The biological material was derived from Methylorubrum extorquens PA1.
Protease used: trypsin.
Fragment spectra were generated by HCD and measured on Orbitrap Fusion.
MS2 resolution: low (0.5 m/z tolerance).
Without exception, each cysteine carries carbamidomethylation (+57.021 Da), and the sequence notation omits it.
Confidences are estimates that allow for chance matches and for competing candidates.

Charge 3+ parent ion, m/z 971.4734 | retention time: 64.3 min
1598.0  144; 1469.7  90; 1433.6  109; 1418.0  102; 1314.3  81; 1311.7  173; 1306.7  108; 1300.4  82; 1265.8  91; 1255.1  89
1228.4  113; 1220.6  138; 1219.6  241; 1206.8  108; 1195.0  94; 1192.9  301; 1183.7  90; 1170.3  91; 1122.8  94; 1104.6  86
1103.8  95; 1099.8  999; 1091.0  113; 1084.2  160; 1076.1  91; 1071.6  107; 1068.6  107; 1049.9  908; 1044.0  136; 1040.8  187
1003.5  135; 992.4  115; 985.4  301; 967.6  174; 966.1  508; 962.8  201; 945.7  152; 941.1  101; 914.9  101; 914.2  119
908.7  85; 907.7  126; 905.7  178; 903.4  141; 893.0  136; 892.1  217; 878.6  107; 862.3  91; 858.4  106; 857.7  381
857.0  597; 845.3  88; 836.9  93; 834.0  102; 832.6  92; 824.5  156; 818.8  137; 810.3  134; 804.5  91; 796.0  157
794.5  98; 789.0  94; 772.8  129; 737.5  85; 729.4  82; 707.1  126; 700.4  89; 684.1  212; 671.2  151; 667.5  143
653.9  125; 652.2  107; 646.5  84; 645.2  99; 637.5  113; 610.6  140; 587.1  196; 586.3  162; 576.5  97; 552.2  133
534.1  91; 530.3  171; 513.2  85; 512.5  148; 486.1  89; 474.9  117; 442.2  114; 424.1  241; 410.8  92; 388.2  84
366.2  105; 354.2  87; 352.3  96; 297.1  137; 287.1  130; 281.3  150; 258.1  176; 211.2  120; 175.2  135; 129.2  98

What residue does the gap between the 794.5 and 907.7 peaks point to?
Subtraction gives 113.2, which matches the residue mass of leucine or isoleucine (L/I) (113.1).

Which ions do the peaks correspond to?
388.2: y3 +LQK; 794.5: y7; 907.7: y8 +I; 1122.8: y10 +SQ; 1219.6: y11 +P; 610.6: y11²⁺; 1306.7: y12 +S; 1469.7: y13 +Y; 1598.0: y14 +K; 892.1: y16²⁺ +GK; 985.4: y18²⁺ +AD; 1049.9: y19²⁺ +E; 857.0: y23³⁺; 287.1: b3 +GDN; 530.3: b6 +GDA; 1003.5: b19²⁺; 1103.8: b21²⁺ +IS; 258.1: y2-NH3; 442.2: b5-NH3; 513.2: b6-NH3; 908.7: y8 iso1; 1220.6: y11 iso1

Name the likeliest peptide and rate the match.
#1 GDNGDAWVEADGKKYSPSQISAFTLQK, probability 0.99

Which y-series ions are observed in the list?
y3, y7, y8, y10, y11, y12, y13, y14, y16, y18, y19 and y23.

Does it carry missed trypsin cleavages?
2, namely after K13 and K14.

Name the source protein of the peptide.
Chaperone protein DnaK (dnaK, A9W6R7), residues 96 to 122.

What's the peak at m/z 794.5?
It is y7 at m/z 794.5: the last 7 residues (SAFTLQK), charge 1+.